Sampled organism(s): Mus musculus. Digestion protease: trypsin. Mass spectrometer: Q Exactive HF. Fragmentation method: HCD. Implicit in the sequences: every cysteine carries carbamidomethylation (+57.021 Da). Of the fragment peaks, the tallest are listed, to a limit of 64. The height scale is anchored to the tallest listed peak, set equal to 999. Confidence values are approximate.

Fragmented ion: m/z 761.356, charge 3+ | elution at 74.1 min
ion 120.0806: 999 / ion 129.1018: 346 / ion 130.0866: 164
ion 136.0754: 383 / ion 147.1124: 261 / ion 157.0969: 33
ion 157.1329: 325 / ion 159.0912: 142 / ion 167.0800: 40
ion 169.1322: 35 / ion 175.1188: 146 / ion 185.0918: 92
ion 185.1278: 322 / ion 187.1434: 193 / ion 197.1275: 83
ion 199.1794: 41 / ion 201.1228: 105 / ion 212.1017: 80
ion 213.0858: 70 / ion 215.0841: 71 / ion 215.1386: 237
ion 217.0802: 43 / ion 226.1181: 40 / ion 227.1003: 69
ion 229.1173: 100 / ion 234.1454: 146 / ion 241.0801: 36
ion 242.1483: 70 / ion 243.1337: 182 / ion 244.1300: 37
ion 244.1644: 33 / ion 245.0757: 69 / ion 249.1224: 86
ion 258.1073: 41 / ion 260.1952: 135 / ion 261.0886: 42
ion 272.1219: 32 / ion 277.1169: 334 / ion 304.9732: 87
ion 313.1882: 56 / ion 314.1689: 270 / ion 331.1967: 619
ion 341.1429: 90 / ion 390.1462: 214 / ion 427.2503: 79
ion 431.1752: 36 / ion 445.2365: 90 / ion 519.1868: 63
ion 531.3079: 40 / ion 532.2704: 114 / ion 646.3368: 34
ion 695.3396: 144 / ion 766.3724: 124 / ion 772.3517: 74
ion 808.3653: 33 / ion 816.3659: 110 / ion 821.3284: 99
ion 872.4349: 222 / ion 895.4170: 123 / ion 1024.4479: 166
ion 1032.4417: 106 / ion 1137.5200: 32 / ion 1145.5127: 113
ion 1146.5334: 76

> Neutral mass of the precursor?
2281.046 Da. Working: subtract the proton mass 1.00728 from the m/z, then multiply by 3.

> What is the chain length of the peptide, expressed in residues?
19 amino acid residues.

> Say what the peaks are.
m/z 147.11: y1 +K
m/z 234.15: y2 +S
m/z 331.20: y3 +P
m/z 445.24: y4 +N
m/z 532.27: y5 +S
m/z 695.34: y6 +Y
m/z 766.37: y7 +A
m/z 895.42: y8 +E
m/z 1024.45: y9 +E
m/z 1137.52: y10 +I
m/z 772.35: b6
m/z 1032.44: b8 +ME
m/z 1145.51: b9 +L
m/z 129.10: y1-H2O
m/z 130.09: y1-NH3
m/z 313.19: y3-H2O
m/z 314.17: y3-NH3
m/z 157.10: y3-H2O²⁺
m/z 136.08: imm Y
m/z 159.09: imm W

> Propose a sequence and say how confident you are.
WKDLDNMELIEEAYSNPSK, confident

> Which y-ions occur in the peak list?
y1, y2, y3, y4, y5, y6, y7, y8, y9 and y10.